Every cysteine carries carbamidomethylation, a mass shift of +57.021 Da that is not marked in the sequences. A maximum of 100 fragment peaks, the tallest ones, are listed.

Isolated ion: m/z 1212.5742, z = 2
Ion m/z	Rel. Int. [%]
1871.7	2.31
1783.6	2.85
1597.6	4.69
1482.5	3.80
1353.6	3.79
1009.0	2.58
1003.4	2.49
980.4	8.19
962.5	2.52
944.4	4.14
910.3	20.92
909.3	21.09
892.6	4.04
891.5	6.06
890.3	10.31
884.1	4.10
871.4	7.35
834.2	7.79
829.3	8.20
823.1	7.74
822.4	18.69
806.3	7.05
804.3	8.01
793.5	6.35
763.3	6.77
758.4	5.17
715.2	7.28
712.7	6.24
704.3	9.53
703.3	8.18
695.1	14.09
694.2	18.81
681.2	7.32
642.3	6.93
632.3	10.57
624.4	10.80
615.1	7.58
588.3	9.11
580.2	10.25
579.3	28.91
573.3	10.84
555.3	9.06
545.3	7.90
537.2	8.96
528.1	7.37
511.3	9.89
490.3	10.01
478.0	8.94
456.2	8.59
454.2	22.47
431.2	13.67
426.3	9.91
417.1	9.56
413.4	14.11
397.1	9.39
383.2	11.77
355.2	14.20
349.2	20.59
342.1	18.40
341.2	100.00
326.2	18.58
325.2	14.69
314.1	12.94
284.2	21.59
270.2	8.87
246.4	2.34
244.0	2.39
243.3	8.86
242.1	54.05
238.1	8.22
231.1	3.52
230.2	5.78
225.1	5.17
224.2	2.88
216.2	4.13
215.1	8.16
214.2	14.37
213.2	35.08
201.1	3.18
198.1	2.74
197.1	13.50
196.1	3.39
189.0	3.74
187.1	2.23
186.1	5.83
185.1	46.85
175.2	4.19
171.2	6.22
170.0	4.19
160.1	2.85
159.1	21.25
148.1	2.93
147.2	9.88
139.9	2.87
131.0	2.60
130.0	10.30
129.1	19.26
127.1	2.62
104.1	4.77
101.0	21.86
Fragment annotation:
imm(M)	104.1
y1-H2O	129.1
y1	147.2
imm(W)	159.1
a2	185.1
b2-NH3	196.1
b2	213.2
b3	341.2
y3	349.2
a4	426.3
b4	454.2
b5-H2O	537.2
b5	555.3
y5	579.3
y5 M+1	580.2
b6-H2O	624.4
b6	642.3
y6	694.2
y7-H2O	804.3
y7	822.4
y9-H2O	962.5
y9	980.4
Match: VLQLTSWDEDAWASKDTEAMK
ID confidence: 99%
Could also be: none
Formula: C106H162N26O37S
Monoisotopic mass: 2423.1315 Da
Share of listed intensity explained: 39%
Bonds covered: 11 of 20
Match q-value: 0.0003
Precursor neutral mass: 2423.134 Da

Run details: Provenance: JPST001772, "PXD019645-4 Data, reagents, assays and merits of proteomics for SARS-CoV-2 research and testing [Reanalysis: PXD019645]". The proteins were cleaved with trypsin. Instrument = Orbitrap Fusion Lumos. Fragment m/z values are accurate only to about 0.5.